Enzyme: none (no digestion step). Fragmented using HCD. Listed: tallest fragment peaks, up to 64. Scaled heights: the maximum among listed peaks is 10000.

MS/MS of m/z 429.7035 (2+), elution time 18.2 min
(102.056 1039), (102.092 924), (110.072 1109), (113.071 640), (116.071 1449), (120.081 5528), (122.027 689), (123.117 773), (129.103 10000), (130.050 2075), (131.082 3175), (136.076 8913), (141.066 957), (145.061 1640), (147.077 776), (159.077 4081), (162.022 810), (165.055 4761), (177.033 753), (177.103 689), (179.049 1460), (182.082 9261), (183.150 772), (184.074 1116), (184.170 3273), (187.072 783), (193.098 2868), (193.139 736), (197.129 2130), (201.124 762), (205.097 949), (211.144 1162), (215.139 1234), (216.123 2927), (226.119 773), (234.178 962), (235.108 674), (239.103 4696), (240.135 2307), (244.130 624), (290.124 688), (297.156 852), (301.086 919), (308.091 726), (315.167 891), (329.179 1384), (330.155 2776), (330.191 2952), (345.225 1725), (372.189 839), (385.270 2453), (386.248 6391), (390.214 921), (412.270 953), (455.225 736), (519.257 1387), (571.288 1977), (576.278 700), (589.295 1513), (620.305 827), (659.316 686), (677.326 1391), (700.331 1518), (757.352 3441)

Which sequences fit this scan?
TGEKGFGY, confident

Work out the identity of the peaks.
102.06 Imm-E, 120.08 Imm-F, 131.08 a2, 136.08 Imm-Y, 141.07 b2-H2O, 159.08 b2, 182.08 y1, 239.10 y2, 297.16 internal GEK-H2O, 315.17 internal GEK, 372.19 internal GEKG, 390.21 internal KGFG, 455.23 b5-H2O, 571.29 y5, 620.31 b6, 659.32 b7-H2O, 677.33 b7, 700.33 y6, 757.35 y7

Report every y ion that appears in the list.
y1, y2, y5, y6 and y7.